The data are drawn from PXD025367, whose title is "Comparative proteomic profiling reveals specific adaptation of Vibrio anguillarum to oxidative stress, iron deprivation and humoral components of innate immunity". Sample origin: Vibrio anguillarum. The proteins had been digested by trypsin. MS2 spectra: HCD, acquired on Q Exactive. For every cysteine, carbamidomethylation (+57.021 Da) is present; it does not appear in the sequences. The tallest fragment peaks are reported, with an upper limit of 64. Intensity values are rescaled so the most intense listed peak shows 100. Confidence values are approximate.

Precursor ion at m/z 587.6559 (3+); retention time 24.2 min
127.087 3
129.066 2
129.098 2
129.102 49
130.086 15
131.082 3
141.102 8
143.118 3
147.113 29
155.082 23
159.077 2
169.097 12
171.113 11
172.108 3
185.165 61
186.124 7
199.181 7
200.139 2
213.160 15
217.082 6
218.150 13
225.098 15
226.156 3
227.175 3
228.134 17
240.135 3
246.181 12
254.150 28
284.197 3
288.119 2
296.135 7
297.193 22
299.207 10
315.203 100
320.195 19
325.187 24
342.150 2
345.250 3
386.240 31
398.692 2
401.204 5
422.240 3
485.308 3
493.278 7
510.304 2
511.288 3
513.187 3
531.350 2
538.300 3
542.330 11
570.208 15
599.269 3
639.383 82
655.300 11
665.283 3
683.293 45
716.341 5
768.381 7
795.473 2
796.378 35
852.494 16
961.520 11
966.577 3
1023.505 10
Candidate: SHAGCGLILGGVPGVAPAK
Assignment confidence: tentative
Other possibilities: SHAGCGLLLGGVPGVAPAK (speculative)
The sequence fits with Ile and with Leu.
Observed mass: 1759.946 Da
Labelled peaks for the first candidate:
y1 147.113
y2 218.150
y3 315.203
y4 386.240
y5 485.308
y6 542.330
y7 639.383
y7++ 320.195
y9 795.473
y10 852.494
b2 225.098
b3 296.135
b5 513.187
b6 570.208
b7 683.293
b7++ 342.150
b8 796.378
b8++ 398.692
b11 1023.505
y1-H2O 129.102
y1-NH3 130.086
y2-H2O 200.139
y3-H2O 297.193
b7-H2O 665.283
a7 655.300
a8 768.381
int. PG-CO 127.087
int. AG 129.066
int. AP-CO 141.102
int. GL-CO 143.118
int. PG 155.082
int. AP 169.097
int. GL 171.113
int. LI-CO 199.181
int. LI 227.175
int. LGG 228.134
int. APA 240.135
int. GVP 254.150
int. GLI 284.197
int. PGVA 325.187
int. PGVAP 422.240
int. PGVAPA 493.278